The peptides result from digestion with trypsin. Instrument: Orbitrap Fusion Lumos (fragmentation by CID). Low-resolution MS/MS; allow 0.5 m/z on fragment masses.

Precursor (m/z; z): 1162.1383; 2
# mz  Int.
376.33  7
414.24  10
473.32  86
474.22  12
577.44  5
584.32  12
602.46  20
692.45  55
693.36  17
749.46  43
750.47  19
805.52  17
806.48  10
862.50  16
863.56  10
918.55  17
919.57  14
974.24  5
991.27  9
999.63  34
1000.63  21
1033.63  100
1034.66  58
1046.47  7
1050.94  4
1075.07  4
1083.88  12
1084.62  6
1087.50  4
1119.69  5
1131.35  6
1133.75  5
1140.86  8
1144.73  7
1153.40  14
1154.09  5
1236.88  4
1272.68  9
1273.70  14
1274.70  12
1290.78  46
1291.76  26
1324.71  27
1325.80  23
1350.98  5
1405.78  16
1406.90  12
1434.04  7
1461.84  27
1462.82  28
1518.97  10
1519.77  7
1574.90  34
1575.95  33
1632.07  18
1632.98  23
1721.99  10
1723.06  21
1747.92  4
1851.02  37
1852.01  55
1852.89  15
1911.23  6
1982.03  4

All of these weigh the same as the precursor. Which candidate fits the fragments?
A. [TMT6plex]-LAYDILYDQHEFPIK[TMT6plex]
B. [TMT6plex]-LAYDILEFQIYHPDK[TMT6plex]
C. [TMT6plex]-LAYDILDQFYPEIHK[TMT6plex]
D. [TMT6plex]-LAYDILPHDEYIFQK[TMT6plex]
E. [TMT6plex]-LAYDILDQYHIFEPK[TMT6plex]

The answer is [TMT6plex]-LAYDILDQYHIFEPK[TMT6plex], option E. The b and y ion matches total 15 for A, 11 for B, 13 for C, 11 for D and 23 for E.

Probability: 99%
Interpreted peaks: y1 (376.33), b2 (414.24), y2 (473.32), y2+i (474.22), b3 (577.44), y3-H2O (584.32), y3 (602.46), b4 (692.45), b4+i (693.36), y4 (749.46), y4+i (750.47), b5 (805.52), b5+i (806.48), y5 (862.50), y5+i (863.56), b6 (918.55), y14^2 (991.27), y6 (999.63), y6+i (1000.63), b7 (1033.63), b7+i (1034.66), a8 (1133.75), precursor-H2O^2 (1153.40), y8-H2O (1272.68), y8-NH3 (1273.70), y8-NH3+i (1274.70), y8 (1290.78), y8+i (1291.76), b9 (1324.71), b9+i (1325.80), y9 (1405.78), y9+i (1406.90), b10 (1461.84), b10+i (1462.82), y10 (1518.97), y10+i (1519.77), b11 (1574.90), b11+i (1575.95), y11 (1632.07), b12 (1721.99), b13 (1851.02)